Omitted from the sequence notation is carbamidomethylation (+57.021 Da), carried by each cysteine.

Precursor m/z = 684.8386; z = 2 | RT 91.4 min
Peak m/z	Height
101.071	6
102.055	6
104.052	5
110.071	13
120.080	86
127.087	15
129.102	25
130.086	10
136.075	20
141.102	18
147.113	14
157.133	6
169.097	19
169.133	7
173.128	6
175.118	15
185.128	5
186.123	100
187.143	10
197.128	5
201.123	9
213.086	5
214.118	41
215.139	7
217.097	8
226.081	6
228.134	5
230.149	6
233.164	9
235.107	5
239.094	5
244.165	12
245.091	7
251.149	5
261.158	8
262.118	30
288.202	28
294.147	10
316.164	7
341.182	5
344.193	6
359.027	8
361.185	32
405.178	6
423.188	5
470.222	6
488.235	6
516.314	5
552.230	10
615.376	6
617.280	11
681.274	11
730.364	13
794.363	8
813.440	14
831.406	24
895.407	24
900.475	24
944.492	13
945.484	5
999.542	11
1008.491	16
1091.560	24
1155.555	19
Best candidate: NVFLTLEEEM[+15.9949]K
Match confidence: confident
PTMs: oxidation on M10 | Molecular formula: C60H97N13O21S | Calculated mass: 1367.6643 Da | Share of listed intensity explained: 62% | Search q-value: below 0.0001 | Protein: ABCG8 (MEDL_32609, A0A8S3SLC7) | Species: Mytilus edulis | Residues the ladder does not order: N1-V2
Interpreted peaks:
ion	m/z
imm(E)	102.055
imm(M)	104.052
imm(F)	120.080
y1-H2O	129.102
y1-NH3	130.086
y1	147.113
a2	186.123
internal-LT-CO	187.143
internal-LT-H2O	197.128
b2	214.118
internal-LT	215.139
y2-CH4SO	230.149
internal-FL-CO	233.164
internal-FL	261.158
y2	294.147
b3	361.185
y3-H2O	405.178
y3	423.188
y4-CH4SO	488.235
y4	552.230
y5-CH4SO	617.280
y5	681.274
y6-CH4SO	730.364
y6	794.363
y7-CH4SO	831.406
y7	895.407
y8-CH4SO	944.492
y8	1008.491
y9-CH4SO	1091.560
y9	1155.555

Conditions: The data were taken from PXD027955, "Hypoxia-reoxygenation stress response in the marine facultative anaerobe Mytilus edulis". The sample derives from Mytilus edulis. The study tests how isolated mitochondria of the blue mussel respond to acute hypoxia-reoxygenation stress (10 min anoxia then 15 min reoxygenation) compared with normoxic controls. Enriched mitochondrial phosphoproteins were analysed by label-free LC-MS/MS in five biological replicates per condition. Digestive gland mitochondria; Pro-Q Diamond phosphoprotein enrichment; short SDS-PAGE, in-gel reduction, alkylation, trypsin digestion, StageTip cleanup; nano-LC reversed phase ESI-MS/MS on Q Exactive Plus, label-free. The sample: material: digestive gland mitochondria; extract: phosphoprotein enrichment; treatment: normoxic control. Proteins were proteolysed with trypsin.